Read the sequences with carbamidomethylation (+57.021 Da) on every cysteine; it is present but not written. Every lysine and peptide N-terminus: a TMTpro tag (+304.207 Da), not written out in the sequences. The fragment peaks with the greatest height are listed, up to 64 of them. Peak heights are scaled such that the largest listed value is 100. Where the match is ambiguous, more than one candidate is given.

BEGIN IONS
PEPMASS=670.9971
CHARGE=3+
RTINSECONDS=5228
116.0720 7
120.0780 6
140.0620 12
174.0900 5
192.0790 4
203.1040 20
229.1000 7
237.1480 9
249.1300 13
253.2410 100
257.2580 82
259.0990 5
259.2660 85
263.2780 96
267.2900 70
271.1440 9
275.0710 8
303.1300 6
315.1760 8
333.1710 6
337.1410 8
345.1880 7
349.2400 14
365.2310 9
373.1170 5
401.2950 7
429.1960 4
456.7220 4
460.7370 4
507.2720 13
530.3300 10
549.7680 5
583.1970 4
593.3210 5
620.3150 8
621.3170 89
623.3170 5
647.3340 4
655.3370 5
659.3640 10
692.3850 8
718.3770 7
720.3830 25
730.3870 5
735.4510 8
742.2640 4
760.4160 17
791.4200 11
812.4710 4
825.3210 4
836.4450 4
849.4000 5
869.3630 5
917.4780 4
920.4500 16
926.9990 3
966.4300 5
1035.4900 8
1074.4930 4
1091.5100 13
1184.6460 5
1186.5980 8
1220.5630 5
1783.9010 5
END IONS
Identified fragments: 401.2950 (y3) | 460.7370 (y7++) | 507.2720 (b2) | 530.3300 (y4) | 593.3210 (a3) | 621.3170 (b3) | 659.3640 (y5) | 692.3850 (a4) | 720.3830 (b4) | 760.4160 (y6) | 791.4200 (b5) | 920.4500 (b6) | 1074.4930 (b8-NH3) | 1091.5100 (b8) | 1220.5630 (y10)
ID: SDNVAEGNCTEELLR - 0.99
Modified residues: only the fixed ones
Error: +2.3 ppm
Share of listed intensity explained: 25%
Observed mass: 2009.969 Da
Order not fixed by the main ion series: S1-D2, G7-N8, L13-R15

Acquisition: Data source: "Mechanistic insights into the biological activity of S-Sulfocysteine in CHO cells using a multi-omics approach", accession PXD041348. The specimen is from Cricetulus griseus. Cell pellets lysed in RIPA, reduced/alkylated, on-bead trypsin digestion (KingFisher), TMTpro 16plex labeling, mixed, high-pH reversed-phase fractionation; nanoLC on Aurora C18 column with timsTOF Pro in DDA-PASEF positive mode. Sample conditions: run type: fraction series; strain: CHO-K1 GS; material: cells; extract: tryptic peptides, high pH reversed-phase fraction; fraction: fraction 1. Enzyme used for proteolysis: trypsin. The experiment used timsTOF Pro as its mass spectrometer.